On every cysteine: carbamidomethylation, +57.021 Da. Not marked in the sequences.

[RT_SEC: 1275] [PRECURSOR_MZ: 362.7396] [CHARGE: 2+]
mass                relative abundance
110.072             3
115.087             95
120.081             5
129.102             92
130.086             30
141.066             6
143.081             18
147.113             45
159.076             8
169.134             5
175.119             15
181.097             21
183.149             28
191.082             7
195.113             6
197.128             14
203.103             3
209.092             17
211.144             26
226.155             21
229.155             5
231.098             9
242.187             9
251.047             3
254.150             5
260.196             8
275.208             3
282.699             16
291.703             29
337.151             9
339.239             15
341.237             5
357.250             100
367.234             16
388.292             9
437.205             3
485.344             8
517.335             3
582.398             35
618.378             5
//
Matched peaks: y_1 +K (147.113), b_2 +KP (226.155), y_1-H2O (129.102), y_1-NH3 (130.086), b_4-NH3^2 (197.128)
Proposed sequence: KPALAPK
Est. probability: 0.35
Also possible: KPAIAPK [0.35]
These differ only by I and L, which have the same mass.
Precursor neutral mass: 723.465 Da

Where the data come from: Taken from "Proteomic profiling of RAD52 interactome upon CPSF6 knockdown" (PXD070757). Species: Homo sapiens. Sample details: strain: HEK293T; material: cells; genotype: control shRNA; extract: anti-FLAG immunoprecipitation. Proteins were proteolysed with trypsin. Spectra were acquired by HCD fragmentation; the instrument was Q Exactive.